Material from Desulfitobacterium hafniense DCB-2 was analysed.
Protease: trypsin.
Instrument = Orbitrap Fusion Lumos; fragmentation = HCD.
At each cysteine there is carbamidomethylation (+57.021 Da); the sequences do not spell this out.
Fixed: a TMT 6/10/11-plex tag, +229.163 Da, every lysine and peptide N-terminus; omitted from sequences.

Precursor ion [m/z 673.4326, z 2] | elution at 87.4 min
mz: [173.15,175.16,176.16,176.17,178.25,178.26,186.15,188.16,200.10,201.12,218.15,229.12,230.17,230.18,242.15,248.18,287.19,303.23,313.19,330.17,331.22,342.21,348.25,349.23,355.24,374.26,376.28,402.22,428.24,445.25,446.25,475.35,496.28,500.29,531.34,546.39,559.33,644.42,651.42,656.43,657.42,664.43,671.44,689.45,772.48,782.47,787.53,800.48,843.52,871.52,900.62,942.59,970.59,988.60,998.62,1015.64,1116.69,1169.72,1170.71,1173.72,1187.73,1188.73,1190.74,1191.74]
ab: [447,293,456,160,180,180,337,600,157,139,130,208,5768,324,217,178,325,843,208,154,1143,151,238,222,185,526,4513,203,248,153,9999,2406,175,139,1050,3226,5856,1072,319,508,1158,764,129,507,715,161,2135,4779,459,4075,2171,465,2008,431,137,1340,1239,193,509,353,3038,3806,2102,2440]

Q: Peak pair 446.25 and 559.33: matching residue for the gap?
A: The step is 113.08; leucine or isoleucine (L/I) has residue mass 113.08 and matches it.

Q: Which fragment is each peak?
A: 376.28 [y1 +K], 475.35 [y2 +V], 546.39 [y3 +A], 787.53 [y5 +IQ], 900.62 [y6 +L], 1015.64 [y7 +D], 331.22 [b1 +T], 446.25 [b2 +D], 559.33 [b3 +L], 800.48 [b5 +IQ], 871.52 [b6 +A], 970.59 [b7 +V], 656.43 [y4-H2O], 657.42 [y4-NH3], 998.62 [y7-NH3], 428.24 [b2-H2O], 782.47 [b5-H2O], 303.23 [a1], 531.34 [a3], 772.48 [a5], 843.52 [a6], 942.59 [a7], 664.43 [precursor-H2O++], 200.10 [internal QA], 201.12 [internal DL-CO], 229.12 [internal DL], 242.15 [internal IQ], 313.19 [internal IQA], 342.21 [internal DLI], 355.24 [internal LIQ], 230.17 [cleaved tag]

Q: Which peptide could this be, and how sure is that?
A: TDLIQAVK
Match probability: 99%

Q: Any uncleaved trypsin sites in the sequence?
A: None present.

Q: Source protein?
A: Aluminium resistance family protein (Dhaf_2723, B8FWD7), residues 319 to 326.